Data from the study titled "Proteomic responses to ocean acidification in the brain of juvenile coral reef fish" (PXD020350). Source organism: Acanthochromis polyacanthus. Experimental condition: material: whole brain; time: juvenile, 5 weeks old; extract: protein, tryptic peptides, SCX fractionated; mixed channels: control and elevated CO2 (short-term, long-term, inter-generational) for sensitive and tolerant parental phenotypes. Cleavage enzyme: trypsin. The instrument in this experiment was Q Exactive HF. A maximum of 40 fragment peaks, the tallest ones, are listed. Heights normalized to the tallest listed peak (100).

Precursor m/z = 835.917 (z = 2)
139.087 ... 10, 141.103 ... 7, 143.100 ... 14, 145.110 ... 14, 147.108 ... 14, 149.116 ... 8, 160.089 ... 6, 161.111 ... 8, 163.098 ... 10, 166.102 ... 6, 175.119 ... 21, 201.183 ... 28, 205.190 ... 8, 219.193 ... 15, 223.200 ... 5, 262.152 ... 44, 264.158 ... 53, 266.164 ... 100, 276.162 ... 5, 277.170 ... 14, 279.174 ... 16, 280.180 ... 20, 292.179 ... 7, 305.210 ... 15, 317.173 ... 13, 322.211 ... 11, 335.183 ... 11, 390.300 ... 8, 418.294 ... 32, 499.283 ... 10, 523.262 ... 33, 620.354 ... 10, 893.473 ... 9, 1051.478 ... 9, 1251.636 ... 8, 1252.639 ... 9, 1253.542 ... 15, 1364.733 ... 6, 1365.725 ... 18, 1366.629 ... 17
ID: [+304.2054]-ISDVNEADGGAYR, probability 90%
Theoretical neutral mass: 1669.8214 Da | Intensity explained: 22% | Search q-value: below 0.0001 | Residues whose order the peaks leave open: S2-D3, V4-D8, G9-Y12
Peak annotations:
139.087 ... 10 (n/a), 141.103 ... 7 (n/a), 143.100 ... 14 (n/a), 145.110 ... 14 (n/a), 147.108 ... 14 (n/a), 149.116 ... 8 (n/a), 160.089 ... 6 (n/a), 161.111 ... 8 (n/a), 163.098 ... 10 (n/a), 166.102 ... 6 (n/a), 175.119 ... 21 (y1+), 201.183 ... 28 (n/a), 205.190 ... 8 (n/a), 219.193 ... 15 (n/a), 223.200 ... 5 (n/a), 262.152 ... 44 (n/a), 264.158 ... 53 (n/a), 266.164 ... 100 (n/a), 276.162 ... 5 (n/a), 277.170 ... 14 (n/a), 279.174 ... 16 (n/a), 280.180 ... 20 (n/a), 292.179 ... 7 (n/a), 305.210 ... 15 (tag ion), 317.173 ... 13 (n/a), 322.211 ... 11 (n/a), 335.183 ... 11 (n/a), 390.300 ... 8 (a1+), 418.294 ... 32 (b1+), 499.283 ... 10 (n/a), 523.262 ... 33 (y5+), 620.354 ... 10 (b3+), 893.473 ... 9 (n/a), 1051.478 ... 9 (y10+), 1251.636 ... 8 (n/a), 1252.639 ... 9 (n/a), 1253.542 ... 15 (y12+), 1364.733 ... 6 (n/a), 1365.725 ... 18 (n/a), 1366.629 ... 17 (n/a)